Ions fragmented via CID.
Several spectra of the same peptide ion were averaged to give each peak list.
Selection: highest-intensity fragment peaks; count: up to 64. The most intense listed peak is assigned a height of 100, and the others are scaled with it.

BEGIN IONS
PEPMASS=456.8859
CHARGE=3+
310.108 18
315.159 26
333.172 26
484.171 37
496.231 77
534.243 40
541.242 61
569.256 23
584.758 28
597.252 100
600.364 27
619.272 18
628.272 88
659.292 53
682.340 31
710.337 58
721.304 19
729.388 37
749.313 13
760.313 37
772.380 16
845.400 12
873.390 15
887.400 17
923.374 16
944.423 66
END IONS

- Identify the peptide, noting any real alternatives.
  LSSHGDLYYEGK (99%)

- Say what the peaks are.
  b6+ (597.252), y11++ (628.272), y4+ (496.231), y8+ (944.423), y9++ (541.242), b7+ (710.337), y5+ (659.292), a7+ (682.340), y10++ (584.758), y3+ (333.172), y3-H2O+ (315.159), a6+ (569.256), internal HGD (310.108), y11-H2O++ (619.272), y7+ (887.400), y6+ (772.380), b8+ (873.390), a8+ (845.400)

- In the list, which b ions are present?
  b6, b7 and b8.